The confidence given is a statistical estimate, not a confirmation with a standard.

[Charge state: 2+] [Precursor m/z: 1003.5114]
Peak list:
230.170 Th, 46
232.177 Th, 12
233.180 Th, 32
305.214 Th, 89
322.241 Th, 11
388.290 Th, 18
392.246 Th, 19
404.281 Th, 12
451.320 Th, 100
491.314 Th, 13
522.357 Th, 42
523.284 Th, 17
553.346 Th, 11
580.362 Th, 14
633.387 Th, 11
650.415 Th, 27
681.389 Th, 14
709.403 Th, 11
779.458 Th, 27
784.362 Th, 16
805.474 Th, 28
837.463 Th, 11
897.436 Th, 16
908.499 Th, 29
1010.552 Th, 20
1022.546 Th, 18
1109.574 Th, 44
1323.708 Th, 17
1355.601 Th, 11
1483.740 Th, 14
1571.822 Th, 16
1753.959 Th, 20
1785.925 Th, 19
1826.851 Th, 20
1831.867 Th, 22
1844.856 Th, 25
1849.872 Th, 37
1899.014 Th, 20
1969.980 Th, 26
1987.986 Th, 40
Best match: [TMTpro]-W[Dioxidation]C[Carbamidomethyl]TISNEEQAK[TMTpro]
How sure: fairly high
Lower-ranked matches: none in contention
Precursor error: +0.5 ppm
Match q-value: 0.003
Precursor neutral mass: 2005.008 Da
Peak assignments: {"whole tag": 305.214, "y1": 451.320, "y2": 522.357, "b1": 523.284, "y3-NH3": 633.387, "y3": 650.415, "y4": 779.458, "b3": 784.362, "y5": 908.499, "y6": 1022.546, "y7": 1109.574, "y9": 1323.708, "y10": 1483.740}

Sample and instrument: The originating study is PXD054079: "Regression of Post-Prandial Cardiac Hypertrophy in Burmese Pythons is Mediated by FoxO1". Sample: Python bivittatus. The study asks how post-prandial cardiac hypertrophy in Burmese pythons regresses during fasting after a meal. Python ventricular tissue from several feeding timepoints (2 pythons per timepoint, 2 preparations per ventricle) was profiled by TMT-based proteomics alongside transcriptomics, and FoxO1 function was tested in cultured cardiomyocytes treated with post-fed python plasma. Experimental condition: material: heart ventricle tissue; mixed: pooled feeding timepoints (TMT multiplex). Proteins were subjected to digestion with trypsin. Instrument for these spectra: Q Exactive HF-X. Note that fragments of known charge are reported as if singly charged.